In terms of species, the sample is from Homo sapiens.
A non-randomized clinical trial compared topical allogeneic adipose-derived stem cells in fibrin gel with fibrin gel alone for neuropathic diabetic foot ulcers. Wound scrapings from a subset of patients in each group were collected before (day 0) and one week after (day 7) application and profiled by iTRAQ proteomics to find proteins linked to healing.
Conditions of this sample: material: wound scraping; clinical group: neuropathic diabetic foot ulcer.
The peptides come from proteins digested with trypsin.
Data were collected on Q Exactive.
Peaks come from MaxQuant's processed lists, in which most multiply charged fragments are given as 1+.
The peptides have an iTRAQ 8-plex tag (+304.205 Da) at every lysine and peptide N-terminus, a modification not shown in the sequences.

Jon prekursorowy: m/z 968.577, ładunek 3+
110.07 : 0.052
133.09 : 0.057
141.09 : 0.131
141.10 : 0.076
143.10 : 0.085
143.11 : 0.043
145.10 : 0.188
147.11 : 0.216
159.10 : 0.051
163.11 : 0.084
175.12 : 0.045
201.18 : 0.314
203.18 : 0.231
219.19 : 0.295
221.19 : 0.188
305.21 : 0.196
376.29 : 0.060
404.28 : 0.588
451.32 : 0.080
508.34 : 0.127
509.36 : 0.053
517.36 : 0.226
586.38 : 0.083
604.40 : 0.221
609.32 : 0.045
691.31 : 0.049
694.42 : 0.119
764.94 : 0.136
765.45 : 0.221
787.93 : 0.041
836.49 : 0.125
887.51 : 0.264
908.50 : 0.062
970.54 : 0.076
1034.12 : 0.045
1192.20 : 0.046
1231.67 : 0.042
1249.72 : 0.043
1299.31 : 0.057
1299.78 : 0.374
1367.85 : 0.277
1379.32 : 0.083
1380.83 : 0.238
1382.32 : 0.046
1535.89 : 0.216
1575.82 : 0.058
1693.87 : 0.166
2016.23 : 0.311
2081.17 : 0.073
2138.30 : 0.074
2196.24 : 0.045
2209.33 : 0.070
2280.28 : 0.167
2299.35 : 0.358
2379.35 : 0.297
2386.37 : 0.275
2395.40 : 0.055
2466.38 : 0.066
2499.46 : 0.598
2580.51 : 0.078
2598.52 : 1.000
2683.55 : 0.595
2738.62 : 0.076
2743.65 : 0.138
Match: VLSPADKTN(+0.98)VKAAWGK as its M+1 isotope
Reliability: good, 90%
Modified residues: deamidation on N9 | Molecular formula: C104[13C]28H220N32[15N]4O35 | Calculated monoisotopic mass: 2901.7363 Da | Protein's organism: Homo sapiens | Precursor neutral mass: 2902.709 Da (M+1 peak) | Order not fixed by the main ion series: P4-D6, K7-N9, V10-K11
Fragment matches: y1 451.32, y2 508.34, y3 694.42, y4 765.45, y5 836.49, y7 1367.85, y10 2016.23, y13 2299.35, y14 2386.37, y15 2499.46, b1 404.28, b2 517.36, b3 604.40, b6 887.51, b9 1535.89, b11^2+ 1034.12, b12 2138.30, b13 2209.33, b14 2395.40, b3-H2O 586.38, a1 376.29, cleaved tag 305.21